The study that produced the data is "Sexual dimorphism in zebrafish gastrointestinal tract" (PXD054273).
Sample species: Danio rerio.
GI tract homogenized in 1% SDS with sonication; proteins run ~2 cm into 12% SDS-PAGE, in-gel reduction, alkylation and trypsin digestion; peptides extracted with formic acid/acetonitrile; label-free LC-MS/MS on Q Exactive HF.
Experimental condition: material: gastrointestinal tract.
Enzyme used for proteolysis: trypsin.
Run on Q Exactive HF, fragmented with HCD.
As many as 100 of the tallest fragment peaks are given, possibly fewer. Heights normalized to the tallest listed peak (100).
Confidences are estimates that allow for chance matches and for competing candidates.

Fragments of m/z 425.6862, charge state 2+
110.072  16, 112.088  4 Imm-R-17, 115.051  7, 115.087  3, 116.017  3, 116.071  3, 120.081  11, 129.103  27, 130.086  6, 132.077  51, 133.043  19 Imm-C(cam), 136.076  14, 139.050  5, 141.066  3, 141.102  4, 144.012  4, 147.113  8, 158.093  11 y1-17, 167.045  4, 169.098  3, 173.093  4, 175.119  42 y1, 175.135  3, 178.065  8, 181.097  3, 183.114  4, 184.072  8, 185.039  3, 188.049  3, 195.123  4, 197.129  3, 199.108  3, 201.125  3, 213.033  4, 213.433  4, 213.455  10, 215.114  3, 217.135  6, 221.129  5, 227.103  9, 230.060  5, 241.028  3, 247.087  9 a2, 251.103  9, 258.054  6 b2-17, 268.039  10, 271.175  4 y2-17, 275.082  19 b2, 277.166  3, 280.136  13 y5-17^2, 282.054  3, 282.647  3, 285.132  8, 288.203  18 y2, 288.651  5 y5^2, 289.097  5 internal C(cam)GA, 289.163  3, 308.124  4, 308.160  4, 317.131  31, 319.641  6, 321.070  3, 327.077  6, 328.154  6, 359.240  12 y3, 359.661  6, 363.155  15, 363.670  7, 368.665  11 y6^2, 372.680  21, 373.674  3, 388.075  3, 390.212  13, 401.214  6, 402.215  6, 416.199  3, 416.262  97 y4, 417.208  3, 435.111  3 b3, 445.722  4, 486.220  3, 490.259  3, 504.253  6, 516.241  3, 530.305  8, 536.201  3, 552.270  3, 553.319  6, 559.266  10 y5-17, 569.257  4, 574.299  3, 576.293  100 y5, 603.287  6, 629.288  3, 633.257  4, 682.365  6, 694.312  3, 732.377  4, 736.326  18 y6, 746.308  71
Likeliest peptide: NC(cam)C(cam)GALR
Probability: 99%
Mods: carbamidomethylation on C2 and carbamidomethylation on C3; Molecular formula: C31H55N13O11S2; Monoisotopic mass: 849.3585 Da; Error: -0.8 ppm; Bonds covered: 6 of 6; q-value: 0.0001; Protein match: Phospholipid scramblase (plscr3b, Q6NY24)